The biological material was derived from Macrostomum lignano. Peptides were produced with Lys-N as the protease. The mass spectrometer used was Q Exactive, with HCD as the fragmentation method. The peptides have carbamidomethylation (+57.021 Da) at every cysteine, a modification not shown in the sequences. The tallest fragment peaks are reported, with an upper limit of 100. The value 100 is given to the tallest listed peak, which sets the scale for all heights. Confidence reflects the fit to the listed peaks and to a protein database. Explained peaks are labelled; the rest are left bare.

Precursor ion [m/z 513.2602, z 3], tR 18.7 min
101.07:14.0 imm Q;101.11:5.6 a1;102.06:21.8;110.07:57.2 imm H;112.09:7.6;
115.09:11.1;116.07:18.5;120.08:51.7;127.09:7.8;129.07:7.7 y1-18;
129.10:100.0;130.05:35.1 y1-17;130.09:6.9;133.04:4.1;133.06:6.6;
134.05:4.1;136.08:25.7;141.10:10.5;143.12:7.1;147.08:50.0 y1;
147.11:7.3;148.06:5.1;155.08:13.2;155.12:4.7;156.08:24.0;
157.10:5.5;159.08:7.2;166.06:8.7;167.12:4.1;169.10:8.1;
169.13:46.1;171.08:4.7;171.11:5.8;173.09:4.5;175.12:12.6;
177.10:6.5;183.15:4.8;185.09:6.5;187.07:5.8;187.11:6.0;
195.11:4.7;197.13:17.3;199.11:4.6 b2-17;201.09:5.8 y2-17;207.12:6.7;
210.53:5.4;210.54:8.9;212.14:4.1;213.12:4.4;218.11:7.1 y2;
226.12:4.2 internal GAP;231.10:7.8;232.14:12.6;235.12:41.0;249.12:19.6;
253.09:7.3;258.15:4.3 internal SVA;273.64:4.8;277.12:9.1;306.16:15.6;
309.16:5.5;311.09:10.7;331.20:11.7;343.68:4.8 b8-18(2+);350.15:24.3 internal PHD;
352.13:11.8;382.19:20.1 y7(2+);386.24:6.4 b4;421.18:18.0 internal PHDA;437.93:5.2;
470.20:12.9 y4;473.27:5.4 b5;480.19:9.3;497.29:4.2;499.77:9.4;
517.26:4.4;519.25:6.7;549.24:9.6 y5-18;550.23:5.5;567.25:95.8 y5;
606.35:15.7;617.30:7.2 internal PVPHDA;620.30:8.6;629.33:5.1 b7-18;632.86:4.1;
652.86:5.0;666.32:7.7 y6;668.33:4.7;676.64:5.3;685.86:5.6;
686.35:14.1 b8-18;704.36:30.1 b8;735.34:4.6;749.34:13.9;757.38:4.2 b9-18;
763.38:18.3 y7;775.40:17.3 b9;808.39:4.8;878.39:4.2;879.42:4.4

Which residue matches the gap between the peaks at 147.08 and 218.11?
Gap: 71.03 | Match: alanine (A) | Residue mass: 71.04

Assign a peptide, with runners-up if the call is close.
KSVASSSGAPVPHDAQ (99%)

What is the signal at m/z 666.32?
The ion y6 gives the peak at m/z 666.32; it corresponds to the last 6 residues (VPHDAQ), charge 1+.

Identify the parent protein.
NADH:ubiquinone oxidoreductase-like 20kDa subunit domain-containing protein (BOX15_Mlig002120g10, A0A267E2M6), residues 38 to 53.